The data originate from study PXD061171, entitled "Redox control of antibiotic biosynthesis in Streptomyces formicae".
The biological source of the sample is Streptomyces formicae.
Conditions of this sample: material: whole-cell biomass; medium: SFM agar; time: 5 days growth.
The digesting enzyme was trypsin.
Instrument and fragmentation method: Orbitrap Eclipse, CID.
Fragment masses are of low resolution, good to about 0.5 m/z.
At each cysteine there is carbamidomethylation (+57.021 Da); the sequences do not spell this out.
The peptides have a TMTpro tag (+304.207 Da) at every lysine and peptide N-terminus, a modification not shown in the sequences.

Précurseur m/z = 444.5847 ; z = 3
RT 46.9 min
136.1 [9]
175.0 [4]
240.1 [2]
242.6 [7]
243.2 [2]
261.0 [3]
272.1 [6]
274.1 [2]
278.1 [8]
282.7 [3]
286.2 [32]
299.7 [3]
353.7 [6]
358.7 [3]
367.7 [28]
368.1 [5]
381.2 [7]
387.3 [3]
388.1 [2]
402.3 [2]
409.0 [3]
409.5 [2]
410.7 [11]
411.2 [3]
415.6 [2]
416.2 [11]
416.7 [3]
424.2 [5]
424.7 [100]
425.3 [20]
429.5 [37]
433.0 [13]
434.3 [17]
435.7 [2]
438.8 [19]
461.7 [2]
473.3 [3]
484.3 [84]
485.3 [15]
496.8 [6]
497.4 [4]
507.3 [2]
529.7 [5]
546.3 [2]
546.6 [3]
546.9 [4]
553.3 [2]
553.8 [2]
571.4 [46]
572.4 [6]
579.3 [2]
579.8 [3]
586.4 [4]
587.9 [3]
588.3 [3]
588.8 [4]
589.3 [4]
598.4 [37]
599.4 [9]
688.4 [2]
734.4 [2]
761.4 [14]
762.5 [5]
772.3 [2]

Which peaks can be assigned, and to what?
136.1	imm(Y)
175.0	y1
274.1	y2
286.2	b2²⁺
299.7	y5²⁺
367.7	b3²⁺
387.3	y3
416.2	b4-H2O²⁺ or b4-NH3²⁺
424.7	b4²⁺
434.3	b1
438.8	precursor-H2O³⁺
473.3	b5²⁺
484.3	y4
485.3	y4 M+1
571.4	b2
572.4	b2 M+1
579.3	b7²⁺
598.4	y5
599.4	y5 M+1
734.4	b3
761.4	y6
762.5	y6 M+1

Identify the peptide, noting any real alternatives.
EHYNPIVR (firm)

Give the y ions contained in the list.
y1, y2, y3, y4, y5 and y6.

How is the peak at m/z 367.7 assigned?
The annotation at m/z 367.7 is b3²⁺, which stands for the first 3 residues (EHY), charge 2+.

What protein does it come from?
Enoyl-CoA hydratase/isomerase family protein (J4032_06055, A0ABY3WI62), residues 90 to 97; the same sequence is also encoded elsewhere (other genes: 1).

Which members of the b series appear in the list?
b1, b2, b3, b4, b5 and b7.